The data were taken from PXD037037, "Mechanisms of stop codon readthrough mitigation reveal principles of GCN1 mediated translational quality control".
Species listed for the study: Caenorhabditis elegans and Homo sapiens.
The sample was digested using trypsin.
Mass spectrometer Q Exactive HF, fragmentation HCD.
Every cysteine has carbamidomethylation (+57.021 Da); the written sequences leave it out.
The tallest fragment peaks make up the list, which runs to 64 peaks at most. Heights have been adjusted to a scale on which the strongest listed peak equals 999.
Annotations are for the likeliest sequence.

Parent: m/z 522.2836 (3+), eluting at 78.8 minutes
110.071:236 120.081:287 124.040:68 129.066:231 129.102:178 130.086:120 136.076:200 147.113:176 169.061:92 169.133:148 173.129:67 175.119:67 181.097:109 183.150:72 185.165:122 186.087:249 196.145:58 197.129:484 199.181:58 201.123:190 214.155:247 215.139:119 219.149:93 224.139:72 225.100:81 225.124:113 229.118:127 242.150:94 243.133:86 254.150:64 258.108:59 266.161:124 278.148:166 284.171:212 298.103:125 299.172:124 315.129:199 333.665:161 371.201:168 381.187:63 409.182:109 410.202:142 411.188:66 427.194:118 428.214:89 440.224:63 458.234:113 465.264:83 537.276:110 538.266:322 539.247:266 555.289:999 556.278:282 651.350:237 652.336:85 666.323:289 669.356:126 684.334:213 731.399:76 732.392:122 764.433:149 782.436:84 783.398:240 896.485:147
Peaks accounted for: 147.113: y1 +K, 284.171: y2 +H, 371.201: y3 +S, 458.234: y4 +S, 555.289: y5 +P, 278.148: y5^2, 684.334: y6 +E, 783.398: y7 +V, 896.485: y8 +L, 242.150: b2 +QI, 299.172: b3 +G, 556.278: b5 +QE, 669.356: b6 +L, 782.436: b7 +L, 129.102: y1-18, 130.086: y1-17, 266.161: y2-18, 440.224: y4-18, 537.276: y5-18, 666.323: y6-18, 333.665: y6-18^2, 224.139: b2-18, 225.124: b2-17, 410.202: b4-17, 538.266: b5-18, 539.247: b5-17, 651.350: b6-18, 652.336: b6-17, 764.433: b7-18, 214.155: a2, 186.087: internal GQ, 201.123: internal VE-28, 215.139: internal EL-28, 225.100: internal SH, 229.118: internal VE, 243.133: internal EL, 258.108: internal QE, 315.129: internal GQE, 409.182: internal PSSH, 428.214: internal IGQE, 110.071: imm(H)
Likeliest peptide: QIGQELLVEPSSHK
Confidence: secure, 98%
Also possible: none in contention
PTMs: none | Molecular formula: C68H113N19O23 | Calculated mass: 1563.8257 Da | Matched intensity: 72% | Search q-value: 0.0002 | Measured neutral mass: 1563.829 Da